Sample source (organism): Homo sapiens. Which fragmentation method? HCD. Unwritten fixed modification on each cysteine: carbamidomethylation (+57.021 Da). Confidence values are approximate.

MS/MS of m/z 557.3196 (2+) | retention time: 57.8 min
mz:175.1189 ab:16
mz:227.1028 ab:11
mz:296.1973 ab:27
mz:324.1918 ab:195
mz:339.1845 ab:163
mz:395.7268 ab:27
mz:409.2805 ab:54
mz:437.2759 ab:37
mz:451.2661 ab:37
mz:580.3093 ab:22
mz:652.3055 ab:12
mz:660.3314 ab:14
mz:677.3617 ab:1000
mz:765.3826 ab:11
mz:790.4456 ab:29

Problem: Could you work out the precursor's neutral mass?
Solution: 1112.625 Da, which is the difference m/z − 1.00728 multiplied by 2.

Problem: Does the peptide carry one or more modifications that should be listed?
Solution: Yes, it has cyclisation to pyroglutamate on the N-terminus.

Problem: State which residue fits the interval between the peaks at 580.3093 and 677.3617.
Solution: Difference 97.0524, in line with proline (P) (residue mass 97.0528).

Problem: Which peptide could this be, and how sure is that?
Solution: [Gln->pyro-Glu]-QVLLPEYLR, probability 99%

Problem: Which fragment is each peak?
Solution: 175.12 y1, 227.10 int PE, 296.20 a3, 324.19 b3, 339.18 y5 2+, 395.73 y6 2+, 409.28 a4, 437.28 b4, 451.27 y3, 580.31 y4, 660.33 y5-NH3, 677.36 y5, 790.45 y6